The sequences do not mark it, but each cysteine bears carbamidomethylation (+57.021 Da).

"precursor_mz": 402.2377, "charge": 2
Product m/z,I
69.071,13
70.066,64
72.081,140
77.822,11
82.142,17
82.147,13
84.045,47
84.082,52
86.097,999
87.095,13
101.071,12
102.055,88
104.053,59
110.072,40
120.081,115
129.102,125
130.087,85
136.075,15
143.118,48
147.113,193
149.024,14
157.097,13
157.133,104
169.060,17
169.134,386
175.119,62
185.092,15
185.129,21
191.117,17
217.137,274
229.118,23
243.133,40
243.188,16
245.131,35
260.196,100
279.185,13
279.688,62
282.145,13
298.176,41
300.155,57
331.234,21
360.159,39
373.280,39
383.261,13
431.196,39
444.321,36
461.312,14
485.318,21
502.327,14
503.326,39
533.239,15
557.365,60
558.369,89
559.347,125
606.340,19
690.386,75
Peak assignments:
147.113 → y1
260.196 → y2
331.234 → y3
444.321 → y4
559.347 → y5
690.386 → y6
245.131 → b2
360.159 → b3
129.102 → y1-H2O
130.087 → y1-NH3
217.137 → a2
157.133 → internal LA-CO
185.129 → internal LA
229.118 → internal DL
300.155 → internal DLA
431.196 → internal MDLA
84.082 → imm. K-NH3
86.097 → imm. L/I
104.053 → imm. M
Suggested sequence: IMDLALK
Estimated confidence: 0.99
Formula: C36H66N8O10S; Theoretical neutral mass: 802.4623 Da; Precursor mass error: -1.8 ppm; Share of listed intensity explained: 60%; Bond coverage: 6 of 6; Protein: Propionyl-CoA carboxylase beta chain (PCCase) (Propanoyl-CoA:carbon dioxide ligase) (pcc, Q0RRE6); Order taken from the database: none

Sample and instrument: Sample from Frankia alni. The sample: strain: ACN14a. Protease for the digest: trypsin. For these measurements the instrument was Q Exactive HF.